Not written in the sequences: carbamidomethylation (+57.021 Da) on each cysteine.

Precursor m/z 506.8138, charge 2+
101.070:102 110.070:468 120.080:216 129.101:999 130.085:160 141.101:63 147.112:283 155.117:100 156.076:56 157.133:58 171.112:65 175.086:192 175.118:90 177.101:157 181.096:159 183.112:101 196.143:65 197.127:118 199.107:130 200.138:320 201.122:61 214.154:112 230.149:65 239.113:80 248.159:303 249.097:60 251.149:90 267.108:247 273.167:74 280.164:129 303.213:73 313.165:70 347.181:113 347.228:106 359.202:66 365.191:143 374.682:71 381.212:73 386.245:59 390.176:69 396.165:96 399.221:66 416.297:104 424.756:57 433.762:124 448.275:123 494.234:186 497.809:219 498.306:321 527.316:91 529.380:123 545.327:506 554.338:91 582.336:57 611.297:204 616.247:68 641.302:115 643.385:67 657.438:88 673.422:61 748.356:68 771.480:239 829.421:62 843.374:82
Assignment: QLNQLLRK
Confidence: 0.99
Mass error: -5.8 ppm
Intensity explained: 33%
Cleavages seen: 6 of 7
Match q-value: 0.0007
From protein: Methyltransferase type 11 (Fjoh_4631, A5FAZ6)
Protein's organism: Flavobacterium johnsoniae
Observed mass: 1011.613 Da
Residues whose order the peaks leave open: Q1-L2
Labelled peaks: [(101.070, "a1"), (129.101, "y1-H2O"), (130.085, "y1-NH3"), (147.112, "y1"), (214.154, "a2"), (303.213, "y2"), (386.245, "y6 2+"), (416.297, "y3"), (424.756, "b7-H2O 2+"), (433.762, "b7 2+"), (497.809, "precursor-H2O 2+"), (498.306, "precursor-NH3 2+"), (529.380, "y4"), (657.438, "y5"), (771.480, "y6")]

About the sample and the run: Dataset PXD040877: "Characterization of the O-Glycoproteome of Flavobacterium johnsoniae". The sample was obtained from Flavobacterium johnsoniae UW101. Conditions of this sample: strain: UW101; material: soluble fraction; extract: SDS-PAGE gel bands, trypsin digest. Proteolytic enzyme: trypsin. The spectra were recorded on Orbitrap Fusion Lumos.